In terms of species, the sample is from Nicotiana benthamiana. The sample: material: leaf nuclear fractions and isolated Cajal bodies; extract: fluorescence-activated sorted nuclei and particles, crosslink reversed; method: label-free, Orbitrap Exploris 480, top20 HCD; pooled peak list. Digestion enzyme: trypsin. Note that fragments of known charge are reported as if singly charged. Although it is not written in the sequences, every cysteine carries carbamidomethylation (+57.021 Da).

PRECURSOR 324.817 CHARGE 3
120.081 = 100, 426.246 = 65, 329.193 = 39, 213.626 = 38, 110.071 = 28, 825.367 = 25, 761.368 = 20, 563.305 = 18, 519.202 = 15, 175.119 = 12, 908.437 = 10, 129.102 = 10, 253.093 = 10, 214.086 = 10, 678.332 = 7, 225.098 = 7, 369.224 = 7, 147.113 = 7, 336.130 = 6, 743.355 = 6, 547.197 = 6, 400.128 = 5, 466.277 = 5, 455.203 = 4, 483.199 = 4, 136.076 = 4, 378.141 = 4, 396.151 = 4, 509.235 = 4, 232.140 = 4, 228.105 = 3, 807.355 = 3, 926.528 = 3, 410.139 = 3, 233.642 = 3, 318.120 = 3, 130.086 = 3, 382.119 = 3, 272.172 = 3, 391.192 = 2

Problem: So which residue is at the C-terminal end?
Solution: Arginine, R.

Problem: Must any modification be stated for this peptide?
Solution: Yes, the peptide carries oxidation on M2.

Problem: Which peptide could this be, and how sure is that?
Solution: FM[+15.9949]DHPPGR
Chance of being right: 99%
Other candidates: -

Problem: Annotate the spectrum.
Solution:
110.071 imm(H)
120.081 imm(F)
175.119 y1
213.626 y4^2
225.098 int(DH-CO)
232.140 y2
253.093 int(DH)
329.193 y3
400.128 int(M[+15.9949]DH)
410.139 b3
426.246 y4
483.199 b4-CH4SO
519.202 a4
547.197 b4
563.305 y5
678.332 y6
761.368 y7-CH4SO
807.355 y7-H2O
825.367 y7